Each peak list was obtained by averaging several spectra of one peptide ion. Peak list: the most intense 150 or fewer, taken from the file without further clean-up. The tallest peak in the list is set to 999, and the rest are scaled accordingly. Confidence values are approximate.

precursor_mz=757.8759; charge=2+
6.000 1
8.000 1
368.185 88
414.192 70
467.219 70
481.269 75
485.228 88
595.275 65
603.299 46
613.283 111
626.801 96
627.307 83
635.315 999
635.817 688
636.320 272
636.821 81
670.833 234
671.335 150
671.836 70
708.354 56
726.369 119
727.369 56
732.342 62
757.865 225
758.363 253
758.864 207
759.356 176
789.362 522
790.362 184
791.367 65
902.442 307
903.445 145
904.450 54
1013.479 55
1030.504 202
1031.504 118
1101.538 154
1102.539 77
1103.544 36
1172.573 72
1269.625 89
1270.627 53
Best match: SSAPAAQLGEDQAAAK (very high)
Modifications: none; Chemical formula: C62H103N19O25; Share of listed intensity explained: 100%; Bond coverage: 9 of 15; Stretches of unproven order: D11-K16
Fragment matches: 635.32 [y13(2+)]; 635.82 [y13(2+)+i]; 789.36 [y8]; 902.44 [y9]; 636.32 [y13(2+)+2i]; 758.36 [precursor(2+)+i]; 670.83 [y14(2+)]; 757.87 [precursor(2+)]; 758.86 [precursor(2+)+2i]; 1030.50 [y10]; 790.36 [y8+i]; 759.36 [precursor(2+)+3i]; 1101.54 [y11]; 671.34 [y14(2+)+i]; 903.45 [y9+i]; 726.37 [b8]; 1031.50 [y10+i]; 613.28 [b7]; 626.80 [y13-NH3(2+)]; 1269.63 [y13]; 485.23 [b6]; 368.19 [internal PAAQ]; 627.31 [y13-NH3(2+)+i]; 636.82 [y13(2+)+3i]; 1102.54 [y11+i]; 481.27 [internal PAAQL]; 1172.57 [y12]; 467.22 [b6-H2O]; 671.84 [y14(2+)+2i]; 414.19 [b5]; 791.37 [y8+2i]; 595.28 [b7-H2O]; 732.34 [y7]; 708.35 [b8-H2O]; 727.37 [b8+i]; 1013.48 [y10-NH3]; 904.45 [y9+2i]; 1270.63 [y13+i]; 603.30 [y6]; 1103.54 [y11+2i]

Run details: The material is from Zea mays. The peptide ions were fragmented by CID.